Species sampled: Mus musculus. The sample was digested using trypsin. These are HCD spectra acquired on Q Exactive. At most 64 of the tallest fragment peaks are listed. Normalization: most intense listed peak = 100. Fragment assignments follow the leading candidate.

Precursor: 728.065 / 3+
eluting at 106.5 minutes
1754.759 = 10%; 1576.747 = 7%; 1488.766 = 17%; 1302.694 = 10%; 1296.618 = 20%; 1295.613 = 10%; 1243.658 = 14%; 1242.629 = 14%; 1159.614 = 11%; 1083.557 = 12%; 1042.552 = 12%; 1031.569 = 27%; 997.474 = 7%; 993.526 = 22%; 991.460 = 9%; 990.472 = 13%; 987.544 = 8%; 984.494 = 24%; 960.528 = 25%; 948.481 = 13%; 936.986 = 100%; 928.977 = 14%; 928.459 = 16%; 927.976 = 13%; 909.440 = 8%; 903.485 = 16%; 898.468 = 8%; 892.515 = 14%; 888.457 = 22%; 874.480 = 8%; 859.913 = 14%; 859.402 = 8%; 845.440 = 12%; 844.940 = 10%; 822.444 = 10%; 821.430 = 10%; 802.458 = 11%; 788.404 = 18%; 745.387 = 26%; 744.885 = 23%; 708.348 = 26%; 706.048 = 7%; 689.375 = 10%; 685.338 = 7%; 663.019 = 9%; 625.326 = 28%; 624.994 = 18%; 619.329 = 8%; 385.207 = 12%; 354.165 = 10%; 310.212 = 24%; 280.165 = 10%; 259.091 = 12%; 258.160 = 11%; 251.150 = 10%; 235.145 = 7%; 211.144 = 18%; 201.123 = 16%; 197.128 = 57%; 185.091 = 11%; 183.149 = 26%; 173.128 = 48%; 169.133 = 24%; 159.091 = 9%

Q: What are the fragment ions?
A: immonium W = 159.091; a2 = 169.133; SL-CO internal = 173.128; PL-CO internal = 183.149; PS internal = 185.091; b2 = 197.128; SL internal = 201.123; PL internal = 211.144; b3 = 310.212; PSLS internal = 385.207; y17³⁺ = 624.994; y17³⁺+i = 625.326; y5 = 689.375; y13²⁺ = 744.885; y13²⁺+i = 745.387; y14²⁺ = 788.404; y6 = 802.458; y15²⁺ = 844.940; y15²⁺+i = 845.440; y16²⁺ = 888.457; b9 = 892.515; y17-H2O²⁺ = 927.976; y17²⁺ = 936.986; y8 = 960.528; y18²⁺ = 993.526; y9 = 1031.569; y10 = 1159.614; y13 = 1488.766

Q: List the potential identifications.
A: VPLPSLSPTMQAGTIARWEK
Confidence: probable